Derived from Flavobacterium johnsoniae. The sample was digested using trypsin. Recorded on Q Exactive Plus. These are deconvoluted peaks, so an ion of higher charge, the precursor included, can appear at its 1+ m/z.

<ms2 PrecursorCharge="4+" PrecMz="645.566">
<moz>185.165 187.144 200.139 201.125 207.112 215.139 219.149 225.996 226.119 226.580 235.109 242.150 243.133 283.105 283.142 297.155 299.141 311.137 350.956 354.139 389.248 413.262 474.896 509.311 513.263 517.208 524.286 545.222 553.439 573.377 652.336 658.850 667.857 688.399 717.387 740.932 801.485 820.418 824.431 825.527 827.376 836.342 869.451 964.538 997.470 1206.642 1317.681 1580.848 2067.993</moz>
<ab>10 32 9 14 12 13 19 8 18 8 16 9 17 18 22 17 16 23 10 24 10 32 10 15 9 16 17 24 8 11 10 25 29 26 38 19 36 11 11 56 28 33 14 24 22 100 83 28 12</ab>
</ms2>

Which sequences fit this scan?
DTEQAQYYFVQGNAYLDLANKK
Confidence: very high, 99%
Competing matches: none close

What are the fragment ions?
| m/z | ion |
|---|---|
| 207.112 | internal AY-CO |
| 235.109 | internal AY |
| 283.142 | internal YF-CO |
| 311.137 | internal YF |
| 389.248 | y3 |
| 545.222 | b5 |
| 573.377 | y5 |
| 658.850 | y12-H2O(2+) |
| 667.857 | y12(2+) |
| 688.399 | y6 |
| 717.387 | y13(2+) |
| 801.485 | y7 |
| 836.342 | b7 |
| 964.538 | y8 |
| 1206.642 | y11 |
| 1317.681 | y12-NH3 |
| 1580.848 | y14 |

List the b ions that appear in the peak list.
b5 and b7.

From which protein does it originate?
Tetratricopeptide repeat-containing protein (SAMN05444388_105333, A0A1M5PDG3), residues 56 to 77.

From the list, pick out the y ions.
y3, y5, y6, y7, y8, y11, y12, y13 and y14.